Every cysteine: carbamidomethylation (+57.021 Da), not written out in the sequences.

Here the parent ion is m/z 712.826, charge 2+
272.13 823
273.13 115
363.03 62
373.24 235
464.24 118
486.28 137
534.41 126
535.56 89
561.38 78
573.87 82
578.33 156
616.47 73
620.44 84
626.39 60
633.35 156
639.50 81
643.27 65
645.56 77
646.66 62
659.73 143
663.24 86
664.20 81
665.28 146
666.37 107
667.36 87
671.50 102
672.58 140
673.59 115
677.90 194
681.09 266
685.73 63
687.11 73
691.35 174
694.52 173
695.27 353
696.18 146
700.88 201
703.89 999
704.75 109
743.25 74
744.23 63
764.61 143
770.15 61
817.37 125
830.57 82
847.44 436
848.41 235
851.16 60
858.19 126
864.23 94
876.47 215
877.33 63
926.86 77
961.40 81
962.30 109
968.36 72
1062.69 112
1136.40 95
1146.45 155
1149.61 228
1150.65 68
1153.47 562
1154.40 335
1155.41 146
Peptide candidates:
  FMGQNPSEFDPR (prob. 99%)
Calculated monoisotopic mass: 1423.6190 Da
Share of listed intensity explained: 43%
Cleavages seen: 7 of 11
Neutral mass: 1423.637 Da
Ions assigned: y2 at 272.13 | b4 at 464.24 | y4 at 534.41 | b5-NH3 at 561.38 | y10++ at 573.87 | b5 at 578.33 | y11++ at 639.50 | y5 at 663.24 | precursor-H2O++ at 703.89 | y7 at 847.44 | y7 iso1 at 848.41 | y8 at 961.40 | b10-NH3 at 1136.40 | y10 at 1146.45 | b10 at 1153.47 | b10 iso1 at 1154.40

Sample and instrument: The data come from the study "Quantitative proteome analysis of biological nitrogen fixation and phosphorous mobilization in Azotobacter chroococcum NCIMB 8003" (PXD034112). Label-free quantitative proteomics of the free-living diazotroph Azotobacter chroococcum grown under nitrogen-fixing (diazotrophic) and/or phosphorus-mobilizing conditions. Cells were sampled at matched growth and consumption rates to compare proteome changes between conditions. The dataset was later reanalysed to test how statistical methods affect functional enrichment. Recorded for this sample: organism: Azotobacter chroococcum; strain: NCIMB 8003; material: cells. Protease: trypsin. Recorded with CID fragmentation (instrument: Orbitrap Fusion). Fragments were measured at unit resolution, so match them within 0.5 m/z.